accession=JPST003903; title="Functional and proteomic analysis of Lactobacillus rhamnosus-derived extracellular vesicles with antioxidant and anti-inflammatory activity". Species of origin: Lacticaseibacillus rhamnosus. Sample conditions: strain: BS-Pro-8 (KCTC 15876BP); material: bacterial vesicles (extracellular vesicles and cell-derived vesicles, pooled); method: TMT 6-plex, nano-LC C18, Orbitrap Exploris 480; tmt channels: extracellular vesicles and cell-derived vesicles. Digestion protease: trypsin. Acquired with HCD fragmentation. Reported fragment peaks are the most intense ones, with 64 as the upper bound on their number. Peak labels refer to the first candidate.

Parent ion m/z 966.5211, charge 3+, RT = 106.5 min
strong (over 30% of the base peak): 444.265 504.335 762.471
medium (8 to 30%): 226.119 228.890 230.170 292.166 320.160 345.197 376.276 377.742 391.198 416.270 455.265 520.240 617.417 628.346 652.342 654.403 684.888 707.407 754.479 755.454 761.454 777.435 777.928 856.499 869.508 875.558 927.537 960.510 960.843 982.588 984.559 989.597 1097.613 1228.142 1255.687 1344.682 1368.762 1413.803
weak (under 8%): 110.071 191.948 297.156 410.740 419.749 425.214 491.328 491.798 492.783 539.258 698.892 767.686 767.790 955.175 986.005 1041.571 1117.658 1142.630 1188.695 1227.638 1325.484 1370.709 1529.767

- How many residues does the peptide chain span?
  Number of residues: 24.

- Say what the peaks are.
  376.28 (y1), 504.34 (y2), 617.42 (y3), 754.48 (y4), 377.74 (y4++), 869.51 (y5), 982.59 (y6), 491.80 (y6++), 1097.61 (y7), 1255.69 (y9), 628.35 (y9++), 1368.76 (y10), 684.89 (y10++), 777.44 (y12++), 986.01 (y17++), 1227.64 (y22++), 345.20 (b1), 444.27 (b2), 654.40 (b4), 755.45 (b5), 856.50 (b6), 927.54 (b7), 984.56 (b8), 1041.57 (b9), 1142.63 (b10), 1344.68 (b12), 1529.77 (b14), 416.27 (a2), 960.51 (prec-H2O+++), 960.84 (prec-NH3+++), 110.07 (immonium H), 230.17 (cleaved tag), 1228.14 (y22++ 13C)

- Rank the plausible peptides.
  [+229.1629]-DVPITTAGGTSDGQIGTDLDHIQK[+229.1629] - strong, 90%

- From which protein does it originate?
  phosphoenolpyruvate--glycerone phosphotransferase (dhaM, A0A7Y7QGQ4), residues 28 to 51.

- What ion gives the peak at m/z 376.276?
  The m/z 376.276 peak is y1, meaning the last residue (K), charge 1+.

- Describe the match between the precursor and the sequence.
  We calculate m/z 966.5134, so the error is +8.0 ppm.

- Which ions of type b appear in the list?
  b1, b2, b4, b5, b6, b7, b8, b9, b10, b12 and b14.